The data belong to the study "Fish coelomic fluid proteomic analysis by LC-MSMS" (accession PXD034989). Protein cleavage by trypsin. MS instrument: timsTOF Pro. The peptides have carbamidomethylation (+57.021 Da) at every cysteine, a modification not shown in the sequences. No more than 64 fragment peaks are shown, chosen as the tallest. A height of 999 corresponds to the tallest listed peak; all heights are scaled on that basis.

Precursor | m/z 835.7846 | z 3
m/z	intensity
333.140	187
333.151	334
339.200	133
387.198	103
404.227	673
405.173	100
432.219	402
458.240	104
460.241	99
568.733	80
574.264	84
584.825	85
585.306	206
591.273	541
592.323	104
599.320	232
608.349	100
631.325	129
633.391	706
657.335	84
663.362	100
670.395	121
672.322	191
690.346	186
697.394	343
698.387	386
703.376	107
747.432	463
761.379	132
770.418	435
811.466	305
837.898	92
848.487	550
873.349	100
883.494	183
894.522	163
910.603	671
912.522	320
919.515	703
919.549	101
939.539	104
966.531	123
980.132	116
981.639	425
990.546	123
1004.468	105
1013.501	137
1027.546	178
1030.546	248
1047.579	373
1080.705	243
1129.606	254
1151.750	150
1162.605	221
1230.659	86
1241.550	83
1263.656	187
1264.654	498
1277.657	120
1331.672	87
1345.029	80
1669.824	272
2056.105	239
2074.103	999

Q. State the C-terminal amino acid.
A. Lysine (K).

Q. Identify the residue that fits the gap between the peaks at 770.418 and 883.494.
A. Between the peaks lies a gap of 113.076, matching leucine or isoleucine (L/I), for which the residue mass is 113.084.

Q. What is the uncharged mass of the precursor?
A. Multiplying (m/z − 1.00728) by 3 gives a neutral mass of 2504.332 Da.

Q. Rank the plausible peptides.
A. AFNVPQILM[Oxidation]VITDGAATNPYILK
Reliability: 0.99
Other contenders: n/a

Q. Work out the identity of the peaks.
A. {"b(3)": 333.15, "int PQI": 339.20, "a(4)": 404.23, "b(4)": 432.22, "int PQILM[Oxidation]": 599.32, "y(5)": 633.39, "b(6)": 657.34, "int PQILM[Oxidation]V": 698.39, "y(6)": 747.43, "b(7)": 770.42, "y(7)": 848.49, "b(8)": 883.49, "y(8)": 919.52, "b(9)-CH4SO": 966.53, "y(9)": 990.55, "b(9)-NH3": 1013.50, "b(9)": 1030.55, "y(10)": 1047.58, "b(10)": 1129.61, "y(11)": 1162.61, "y(12)": 1263.66, "y(19)-H2O": 2056.11, "y(19)": 2074.10}

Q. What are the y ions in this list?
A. y5, y6, y7, y8, y9, y10, y11, y12 and y19.

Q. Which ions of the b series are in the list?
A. b3, b4, b6, b7, b8, b9 and b10.

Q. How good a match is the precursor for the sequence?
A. With a calculated m/z of 835.7856, the error comes to -1.2 ppm.

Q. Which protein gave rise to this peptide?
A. VWFA domain-containing protein (A0A8C9XHF1, Sander lucioperca), residues 1092 to 1114.